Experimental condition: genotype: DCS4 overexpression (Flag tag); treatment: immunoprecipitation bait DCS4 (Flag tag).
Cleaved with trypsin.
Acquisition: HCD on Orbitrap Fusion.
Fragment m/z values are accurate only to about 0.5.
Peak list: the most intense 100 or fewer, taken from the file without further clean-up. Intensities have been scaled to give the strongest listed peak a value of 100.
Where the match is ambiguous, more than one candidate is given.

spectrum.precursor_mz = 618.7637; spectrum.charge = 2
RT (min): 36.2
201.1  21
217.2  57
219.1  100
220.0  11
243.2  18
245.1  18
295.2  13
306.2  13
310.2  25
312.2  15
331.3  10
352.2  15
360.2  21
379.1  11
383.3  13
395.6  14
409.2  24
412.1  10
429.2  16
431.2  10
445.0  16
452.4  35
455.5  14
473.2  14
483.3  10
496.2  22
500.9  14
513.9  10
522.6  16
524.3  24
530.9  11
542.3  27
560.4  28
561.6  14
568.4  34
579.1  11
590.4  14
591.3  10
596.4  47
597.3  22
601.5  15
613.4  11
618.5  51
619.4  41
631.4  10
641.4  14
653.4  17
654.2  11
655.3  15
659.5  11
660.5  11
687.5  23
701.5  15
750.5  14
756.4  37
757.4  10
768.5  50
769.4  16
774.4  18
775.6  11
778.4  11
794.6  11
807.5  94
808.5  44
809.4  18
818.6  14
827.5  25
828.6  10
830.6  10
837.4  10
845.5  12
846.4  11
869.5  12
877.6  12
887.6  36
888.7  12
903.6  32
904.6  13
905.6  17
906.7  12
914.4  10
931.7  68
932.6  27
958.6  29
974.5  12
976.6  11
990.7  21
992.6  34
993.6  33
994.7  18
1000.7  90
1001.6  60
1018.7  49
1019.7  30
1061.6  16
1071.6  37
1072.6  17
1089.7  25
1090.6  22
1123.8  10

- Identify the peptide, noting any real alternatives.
  LMDVHGDYSAE (confident, 99%)

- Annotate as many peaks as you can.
  a2 (217.2), y2 (219.1), b2 (245.1), y3 (306.2), b3 (360.2), b5 (596.4), b5 isotope (597.3), y6 (641.4), b6 (653.4), b7-H2O (750.5), b7 (768.5), b7 isotope (769.4), y7 (778.4), y8 (877.6), b8 (931.7), b8 isotope (932.6), y9 (992.6), b9 (1018.7), b9 isotope (1019.7), b10-H2O (1071.6), b10-H2O isotope (1072.6), b10 (1089.7), y10 (1123.8)

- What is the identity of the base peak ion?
  m/z 219.1 is y2: the last 2 residues (AE), charge 1+.